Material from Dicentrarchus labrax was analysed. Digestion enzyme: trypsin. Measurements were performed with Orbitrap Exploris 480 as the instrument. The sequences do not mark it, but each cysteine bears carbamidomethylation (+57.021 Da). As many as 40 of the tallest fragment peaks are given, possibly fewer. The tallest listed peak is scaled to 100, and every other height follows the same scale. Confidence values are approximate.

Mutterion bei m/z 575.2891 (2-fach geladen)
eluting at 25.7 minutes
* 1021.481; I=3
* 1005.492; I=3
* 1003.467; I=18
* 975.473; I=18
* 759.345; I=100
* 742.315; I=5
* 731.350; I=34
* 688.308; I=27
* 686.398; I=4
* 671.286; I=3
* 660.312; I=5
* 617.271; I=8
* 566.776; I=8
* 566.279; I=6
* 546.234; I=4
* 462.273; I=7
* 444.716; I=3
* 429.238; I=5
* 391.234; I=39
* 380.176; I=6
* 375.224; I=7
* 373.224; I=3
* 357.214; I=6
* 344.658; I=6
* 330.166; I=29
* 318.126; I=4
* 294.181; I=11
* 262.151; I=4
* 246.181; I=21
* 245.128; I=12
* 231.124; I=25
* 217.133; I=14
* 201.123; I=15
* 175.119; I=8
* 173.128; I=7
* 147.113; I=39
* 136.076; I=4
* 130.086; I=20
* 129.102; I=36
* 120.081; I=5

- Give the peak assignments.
  120.081 (immonium F), 129.102 (y1-H2O), 130.086 (y1-NH3), 147.113 (y1), 217.133 (PF-CO internal), 245.128 (PF internal), 294.181 (y2), 344.658 (b6(2+)), 373.224 (y3-H2O), 380.176 (b7(2+)), 391.234 (y3), 462.273 (y4), 546.234 (b4), 566.279 (parent-H2O(2+)), 566.776 (parent-NH3(2+)), 617.271 (b5), 660.312 (a6), 671.286 (b6-NH3), 688.308 (b6), 731.350 (a7), 742.315 (b7-NH3), 759.345 (b7), 975.473 (a9), 1003.467 (b9)

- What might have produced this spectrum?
  RMEEAAAPFK [very high]